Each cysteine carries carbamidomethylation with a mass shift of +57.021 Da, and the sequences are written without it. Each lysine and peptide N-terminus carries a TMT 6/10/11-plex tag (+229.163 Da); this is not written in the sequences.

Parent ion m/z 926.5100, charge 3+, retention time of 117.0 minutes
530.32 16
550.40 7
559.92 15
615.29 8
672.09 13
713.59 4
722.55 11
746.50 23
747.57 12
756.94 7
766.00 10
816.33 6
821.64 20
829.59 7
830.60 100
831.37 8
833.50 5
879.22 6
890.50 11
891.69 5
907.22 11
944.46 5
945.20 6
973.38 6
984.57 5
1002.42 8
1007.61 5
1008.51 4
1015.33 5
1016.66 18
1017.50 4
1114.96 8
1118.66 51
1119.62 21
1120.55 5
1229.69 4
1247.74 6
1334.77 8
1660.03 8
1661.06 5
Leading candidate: EKEVDGLLTSEPMGSPVSSK
Chance of being right: 0.99
Modifications: only the fixed ones | Elemental formula: C112[13C]12H208N25[15N]3O40S | Theoretical neutral mass: 2776.5137 Da | Precursor mass error: -2.0 ppm | Bonds covered: 10 of 19 | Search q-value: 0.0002 | Protein's organism: Homo sapiens | Precursor neutral mass: 2776.508 Da | Stretches of unproven order: E1-D5, G6-L8, P16-V17, S18-K20
Fragment annotation:
530.32 16 b5++
550.40 7 y3+
559.92 15 y9++
615.29 8 none
672.09 13 b8++
713.59 4 none
722.55 11 b9++
746.50 23 y5+
747.57 12 y5+ 13C
756.94 7 none
766.00 10 b10++ or y13-H2O++
816.33 6 none
821.64 20 b11-H2O++
829.59 7 none
830.60 100 b11++
831.37 8 none
833.50 5 y6+
879.22 6 b12++
890.50 11 y7+
891.69 5 y7+ 13C
907.22 11 none
944.46 5 none
945.20 6 none
973.38 6 none
984.57 5 none
1002.42 8 none
1007.61 5 b15-H2O++
1008.51 4 none
1015.33 5 none
1016.66 18 b15++
1017.50 4 none
1114.96 8 b17++
1118.66 51 y9+
1119.62 21 y9+ 13C
1120.55 5 none
1229.69 4 none
1247.74 6 y10+
1334.77 8 y11+
1660.03 8 b11+
1661.06 5 b11+ 13C

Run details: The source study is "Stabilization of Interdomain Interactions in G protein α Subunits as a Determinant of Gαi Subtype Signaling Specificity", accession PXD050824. The sample analysed here came from Homo sapiens. The peptides come from proteins digested with trypsin. These are CID spectra acquired on Orbitrap Fusion. Fragment m/z values are accurate only to about 0.5.